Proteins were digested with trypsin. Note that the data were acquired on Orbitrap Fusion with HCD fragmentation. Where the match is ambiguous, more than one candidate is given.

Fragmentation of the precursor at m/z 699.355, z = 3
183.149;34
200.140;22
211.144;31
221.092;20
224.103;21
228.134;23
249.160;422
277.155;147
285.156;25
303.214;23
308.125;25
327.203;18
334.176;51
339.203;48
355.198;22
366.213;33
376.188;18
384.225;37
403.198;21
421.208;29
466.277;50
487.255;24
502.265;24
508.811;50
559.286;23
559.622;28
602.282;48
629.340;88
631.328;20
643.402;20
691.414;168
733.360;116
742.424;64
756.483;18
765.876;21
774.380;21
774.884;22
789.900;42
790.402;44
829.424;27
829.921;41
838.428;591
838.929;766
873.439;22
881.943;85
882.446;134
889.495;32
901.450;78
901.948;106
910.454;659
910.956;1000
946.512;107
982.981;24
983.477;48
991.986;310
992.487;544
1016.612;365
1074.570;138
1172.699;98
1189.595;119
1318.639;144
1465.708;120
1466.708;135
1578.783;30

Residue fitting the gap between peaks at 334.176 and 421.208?
It works out to 87.032, which fits serine (S) (residue mass 87.032).

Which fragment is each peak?
  303.214 y2
  466.277 y3
  629.340 y4
  742.424 y5
  889.495 y6
  946.512 y7
  1074.570 y8
  1189.595 y9
  1318.639 y10
  1465.708 y11
  733.360 y11++
  1578.783 y12
  789.900 y12++
  838.428 y13++
  881.943 y14++
  910.454 y15++
  991.986 y16++
  277.155 b2
  334.176 b3
  421.208 b4
  829.424 y13-H2O++
  829.921 y13-NH3++
  901.450 y15-H2O++
  901.948 y15-NH3++
  982.981 y16-H2O++
  983.477 y16-NH3++
  403.198 b4-H2O
  249.160 a2
  183.149 internal PL-CO
  211.144 internal PL
  221.092 internal YG
  308.125 internal YGS
  355.198 internal GSPL
  487.255 internal PLFE
  602.282 internal PLFED
  790.402 y12++ 13C
  838.929 y13++ 13C
  882.446 y14++ 13C
  910.956 y15++ 13C
  992.487 y16++ 13C
  1466.708 y11 13C

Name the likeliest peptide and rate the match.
{"IYGSPLFEDQGFLYYRK": "firm, 99%"}

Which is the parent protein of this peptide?
Putative ABC transporter-binding protein (FEAC_27220, A0A0D8FQH5), residues 156 to 172.

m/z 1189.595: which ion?
mz=1189.595; ion=y9; description=the last 9 residues (DQGFLYYRK), charge 1+

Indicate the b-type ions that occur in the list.
b2, b3 and b4.